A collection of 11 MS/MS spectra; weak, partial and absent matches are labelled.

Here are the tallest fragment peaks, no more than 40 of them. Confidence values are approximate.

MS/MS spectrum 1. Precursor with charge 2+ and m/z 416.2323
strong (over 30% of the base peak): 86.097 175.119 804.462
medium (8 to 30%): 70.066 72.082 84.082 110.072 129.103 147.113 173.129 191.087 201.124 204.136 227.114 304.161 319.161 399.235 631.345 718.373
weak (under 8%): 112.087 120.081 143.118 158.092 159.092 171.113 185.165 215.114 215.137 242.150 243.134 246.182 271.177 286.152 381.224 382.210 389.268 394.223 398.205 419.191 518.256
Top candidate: LSLVDER
Assignment confidence: 95%
Modified residues: none
Elemental formula: C35H62N10O13
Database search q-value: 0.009
Protein: D-glycero-alpha-D-manno-heptose 1-phosphate guanylyltransferase (hddC2, A0ABY3ZGF4)
Measured neutral mass: 830.450 Da
Peaks accounted for:
m/z 86.097: imm L/I
m/z 175.119: y1
m/z 304.161: y2
m/z 72.082: imm V
m/z 718.373: y6
m/z 173.129: a2
m/z 631.345: y5
m/z 201.124: b2
m/z 518.256: y4
m/z 158.092: y1-17
m/z 112.087: imm R-17
m/z 419.191: y3
m/z 286.152: y2-18

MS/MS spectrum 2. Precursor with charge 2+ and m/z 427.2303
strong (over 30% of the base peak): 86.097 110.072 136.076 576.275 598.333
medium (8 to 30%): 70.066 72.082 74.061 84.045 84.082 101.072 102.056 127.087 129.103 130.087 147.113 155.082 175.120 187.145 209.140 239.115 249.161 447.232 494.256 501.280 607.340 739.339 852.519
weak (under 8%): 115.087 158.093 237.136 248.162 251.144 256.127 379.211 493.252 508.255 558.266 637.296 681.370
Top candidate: GPTPPASAR
Assignment confidence: 80%
Also possible: other, 20%
Measured neutral mass: 852.446 Da
Peaks accounted for:
m/z 598.333: y6
m/z 70.066: imm P
m/z 175.120: y1
m/z 74.061: imm T
m/z 501.280: y5
m/z 155.082: b2
m/z 127.087: a2
m/z 681.370: y7-18
m/z 251.144: y5^2
m/z 256.127: b3
m/z 158.093: y1-17

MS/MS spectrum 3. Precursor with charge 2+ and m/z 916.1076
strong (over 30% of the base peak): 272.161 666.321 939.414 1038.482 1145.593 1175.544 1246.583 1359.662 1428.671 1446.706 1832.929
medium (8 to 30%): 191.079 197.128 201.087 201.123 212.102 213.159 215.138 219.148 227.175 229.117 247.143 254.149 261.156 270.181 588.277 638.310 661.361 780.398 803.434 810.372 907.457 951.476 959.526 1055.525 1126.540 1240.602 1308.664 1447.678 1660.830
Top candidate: none found
Measured neutral mass: 1830.201 Da

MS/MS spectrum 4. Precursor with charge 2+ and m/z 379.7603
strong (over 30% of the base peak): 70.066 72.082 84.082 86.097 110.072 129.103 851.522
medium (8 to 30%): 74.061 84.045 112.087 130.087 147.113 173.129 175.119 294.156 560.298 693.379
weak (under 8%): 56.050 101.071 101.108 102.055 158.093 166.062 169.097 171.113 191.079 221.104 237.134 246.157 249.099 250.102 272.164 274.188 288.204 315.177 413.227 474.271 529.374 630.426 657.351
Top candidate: KTAVLVK
Assignment confidence: 55%
Also possible: other, 45%
Measured neutral mass: 757.506 Da
Peaks accounted for:
m/z 84.082: imm K-17
m/z 129.103: y1-18
m/z 86.097: imm L/I
m/z 72.082: imm V
m/z 147.113: y1
m/z 130.087: y1-17
m/z 74.061: imm T
m/z 630.426: y6
m/z 101.108: a1
m/z 529.374: y5

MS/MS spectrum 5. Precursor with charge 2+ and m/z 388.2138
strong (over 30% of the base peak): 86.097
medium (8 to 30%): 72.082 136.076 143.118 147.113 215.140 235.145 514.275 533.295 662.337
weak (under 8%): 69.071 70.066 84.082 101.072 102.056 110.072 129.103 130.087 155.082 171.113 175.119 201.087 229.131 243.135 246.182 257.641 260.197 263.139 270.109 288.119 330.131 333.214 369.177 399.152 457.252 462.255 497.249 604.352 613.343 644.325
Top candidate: IEAESVK
Assignment confidence: 98%
Modified residues: none
Elemental formula: C33H58N8O13
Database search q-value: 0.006
Protein: Superoxide dismutase, Ni (sodN, A0ABY3YYF7)
Measured neutral mass: 774.413 Da
Peaks accounted for:
m/z 86.097: imm L/I
m/z 533.295: y5
m/z 662.337: y6
m/z 72.082: imm V
m/z 215.140: a2
m/z 147.113: y1
m/z 333.214: y3
m/z 129.103: y1-18
m/z 243.135: b2
m/z 130.087: y1-17
m/z 270.109: int AES-18
m/z 644.325: y6-18
m/z 201.087: int EA
m/z 288.119: int AES
m/z 246.182: y2
m/z 102.056: imm E
m/z 84.082: imm K-17
m/z 462.255: y4
m/z 330.131: int EAE

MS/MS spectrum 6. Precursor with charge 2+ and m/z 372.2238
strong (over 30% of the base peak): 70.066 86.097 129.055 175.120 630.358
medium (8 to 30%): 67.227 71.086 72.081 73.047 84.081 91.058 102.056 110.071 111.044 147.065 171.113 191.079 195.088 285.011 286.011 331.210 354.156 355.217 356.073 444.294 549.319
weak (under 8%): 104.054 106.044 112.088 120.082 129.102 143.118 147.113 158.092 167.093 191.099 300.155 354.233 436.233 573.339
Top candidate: LGELVGR
Assignment confidence: 80%
Also possible: other, 20%
Measured neutral mass: 742.433 Da
Peaks accounted for:
m/z 86.097: imm L/I
m/z 175.120: y1
m/z 630.358: y6
m/z 72.081: imm V
m/z 171.113: b2
m/z 102.056: imm E
m/z 331.210: y3
m/z 444.294: y4
m/z 143.118: a2
m/z 573.339: y5
m/z 158.092: y1-17
m/z 112.088: imm R-17
m/z 300.155: b3

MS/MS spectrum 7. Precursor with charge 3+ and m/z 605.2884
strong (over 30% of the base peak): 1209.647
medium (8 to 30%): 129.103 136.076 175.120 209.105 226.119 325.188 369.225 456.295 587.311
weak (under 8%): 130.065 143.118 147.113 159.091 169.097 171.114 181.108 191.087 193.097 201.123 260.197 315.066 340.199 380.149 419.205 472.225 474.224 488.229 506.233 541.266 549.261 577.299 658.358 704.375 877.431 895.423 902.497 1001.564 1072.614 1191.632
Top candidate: no reliable match
Measured neutral mass: 1812.843 Da

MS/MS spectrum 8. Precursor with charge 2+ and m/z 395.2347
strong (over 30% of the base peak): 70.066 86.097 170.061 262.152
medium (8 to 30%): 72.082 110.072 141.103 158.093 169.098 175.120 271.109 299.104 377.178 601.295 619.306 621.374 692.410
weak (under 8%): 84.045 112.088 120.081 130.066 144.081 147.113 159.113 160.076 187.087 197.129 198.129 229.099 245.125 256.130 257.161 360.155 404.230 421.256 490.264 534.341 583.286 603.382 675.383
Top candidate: no peptide assigned
Measured neutral mass: 788.455 Da

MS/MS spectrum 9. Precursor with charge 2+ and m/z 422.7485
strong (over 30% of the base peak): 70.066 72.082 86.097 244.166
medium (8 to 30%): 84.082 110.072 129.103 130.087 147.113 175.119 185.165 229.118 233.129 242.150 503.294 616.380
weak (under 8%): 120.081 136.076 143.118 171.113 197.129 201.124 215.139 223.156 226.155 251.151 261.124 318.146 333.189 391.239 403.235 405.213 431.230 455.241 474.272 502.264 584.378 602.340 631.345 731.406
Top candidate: LDIGITGR
Assignment confidence: 90%
Modified residues: none
Elemental formula: C36H65N11O12
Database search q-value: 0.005
Protein: ATP phosphoribosyltransferase (hisG, A0ABY3ZBY5)
Measured neutral mass: 843.482 Da
Peaks accounted for:
m/z 86.097: imm L/I
m/z 503.294: y5
m/z 616.380: y6
m/z 175.119: y1
m/z 229.118: b2
m/z 201.124: a2
m/z 731.406: y7
m/z 333.189: y3

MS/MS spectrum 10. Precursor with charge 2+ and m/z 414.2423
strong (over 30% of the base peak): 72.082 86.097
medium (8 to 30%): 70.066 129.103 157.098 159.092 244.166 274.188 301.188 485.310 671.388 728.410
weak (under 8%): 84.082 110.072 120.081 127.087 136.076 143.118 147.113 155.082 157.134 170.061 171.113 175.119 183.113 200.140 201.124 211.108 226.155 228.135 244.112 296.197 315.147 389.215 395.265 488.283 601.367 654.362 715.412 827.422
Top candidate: VGWAIGPK
Assignment confidence: 95%
Modified residues: none
Elemental formula: C40H62N10O9
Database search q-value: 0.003
Protein: Aminotransferase (SRIMR7_22210, A0ABY3Z8T3)
Measured neutral mass: 826.470 Da
Peaks accounted for:
m/z 72.082: imm V
m/z 86.097: imm L/I
m/z 728.410: y7
m/z 301.188: y3
m/z 159.092: imm W
m/z 485.310: y5
m/z 671.388: y6
m/z 70.066: imm P
m/z 157.098: b2
m/z 129.103: a2
m/z 244.166: y2
m/z 315.147: int GWA
m/z 654.362: y6-17
m/z 155.082: int GP
m/z 147.113: y1
m/z 84.082: imm K-17
m/z 143.118: int IG-28
m/z 226.155: y2-18
m/z 127.087: int GP-28
m/z 171.113: int IG

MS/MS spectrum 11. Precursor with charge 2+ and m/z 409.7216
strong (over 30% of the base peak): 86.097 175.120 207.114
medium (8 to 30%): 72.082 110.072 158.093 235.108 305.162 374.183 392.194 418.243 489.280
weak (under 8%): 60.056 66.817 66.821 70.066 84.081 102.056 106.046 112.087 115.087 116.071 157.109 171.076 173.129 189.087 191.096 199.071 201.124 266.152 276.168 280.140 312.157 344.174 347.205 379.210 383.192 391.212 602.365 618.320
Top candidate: ESLAAATR
Assignment confidence: 98%
Modified residues: none
Elemental formula: C33H59N11O13
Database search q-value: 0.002
Protein: Transketolase (tkt, A0ABY3Z9W4)
Measured neutral mass: 817.429 Da
Peaks accounted for:
m/z 175.120: y1
m/z 86.097: imm L/I
m/z 418.243: y4
m/z 489.280: y5
m/z 158.093: y1-17
m/z 347.205: y3
m/z 112.087: imm R-17
m/z 312.157: b3-18
m/z 602.365: y6
m/z 199.071: b2-18
m/z 102.056: a1
m/z 157.109: y1-18
m/z 383.192: b4-18
m/z 201.124: int SL
m/z 173.129: int SL-28
m/z 189.087: a2
m/z 276.168: y2

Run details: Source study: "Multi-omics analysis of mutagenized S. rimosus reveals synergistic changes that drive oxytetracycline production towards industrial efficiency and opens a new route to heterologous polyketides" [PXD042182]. The biological material was derived from Streptomyces rimosus subsp. rimosus. Proteins were cut into peptides with trypsin. The measurements were made on Q Exactive HF. Multiply charged fragments may be listed at their singly charged m/z, since the data were charge-deconvoluted.